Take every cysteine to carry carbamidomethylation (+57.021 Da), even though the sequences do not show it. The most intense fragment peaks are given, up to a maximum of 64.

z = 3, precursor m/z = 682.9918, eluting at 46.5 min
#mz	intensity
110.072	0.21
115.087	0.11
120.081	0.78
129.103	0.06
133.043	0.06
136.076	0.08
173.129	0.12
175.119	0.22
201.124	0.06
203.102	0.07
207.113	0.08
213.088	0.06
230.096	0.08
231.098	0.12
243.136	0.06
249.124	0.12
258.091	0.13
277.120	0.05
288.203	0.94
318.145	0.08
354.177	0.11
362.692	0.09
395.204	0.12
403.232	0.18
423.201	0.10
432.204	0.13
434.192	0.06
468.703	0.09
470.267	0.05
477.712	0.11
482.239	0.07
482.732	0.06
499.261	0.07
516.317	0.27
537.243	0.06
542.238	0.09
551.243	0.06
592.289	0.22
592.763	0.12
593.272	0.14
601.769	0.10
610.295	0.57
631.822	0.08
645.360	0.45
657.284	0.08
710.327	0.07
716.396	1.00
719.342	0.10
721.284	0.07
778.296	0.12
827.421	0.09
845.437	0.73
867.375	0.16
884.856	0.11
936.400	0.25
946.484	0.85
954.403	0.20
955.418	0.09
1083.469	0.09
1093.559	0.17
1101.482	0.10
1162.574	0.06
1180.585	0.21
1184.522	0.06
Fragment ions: 175.119: y1 +R, 288.203: y2 +I, 403.232: y3 +D, 516.317: y4 +I, 645.360: y5 +E, 716.396: y6 +A, 845.437: y7 +E, 946.484: y8 +T, 1093.559: y9 +F, 1180.585: y10 +S, 719.342: y12++ +PC, 395.204: b4, 482.239: b5 +S, 610.295: b6 +Q, 354.177: b7++ +P, 867.375: b8 +C, 434.192: b8++, 954.403: b9 +S, 477.712: b9++, 1101.482: b10 +F, 551.243: b10++, 601.769: b11++ +T, 827.421: y7-H2O, 1162.574: y10-H2O, 710.327: y12-H2O++, 592.289: b6-H2O, 593.272: b6-NH3, 936.400: b9-H2O, 468.703: b9-H2O++, 1083.469: b10-H2O, 542.238: b10-H2O++, 1184.522: b11-H2O, 592.763: b11-H2O++, 657.284: b12-H2O++, 173.129: internal SI-CO, 201.124: internal SI, 203.102: internal TE-CO, 213.088: internal TE-H2O, 230.096: internal PC-CO, 231.098: internal TE, 243.136: internal EI, 249.124: internal FT, 258.091: internal PC, 110.072: imm(H), 120.081: imm(F), 133.043: imm(C(cam))
Sequences that fit: {"GSIHSQPCSFTEAEIDIR": 0.99}
Chemical formula: C86H135N25O31S | Precursor error: +2.9 ppm | Backbone bonds with an ion: 14 of 17 | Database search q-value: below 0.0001 | Protein match: Protein MON2 homolog (Mon2, Q80TL7) | Position in protein: 1554-1571 | Neutral mass: 2045.954 Da

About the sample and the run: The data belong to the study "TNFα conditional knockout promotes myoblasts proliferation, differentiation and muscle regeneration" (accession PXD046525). Source organism: Mus musculus. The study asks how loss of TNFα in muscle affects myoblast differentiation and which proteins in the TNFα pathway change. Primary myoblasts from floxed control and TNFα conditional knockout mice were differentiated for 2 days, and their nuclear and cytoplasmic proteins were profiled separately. The proteins were cleaved with trypsin. The spectra come from Orbitrap Exploris 480, and fragmentation was by HCD.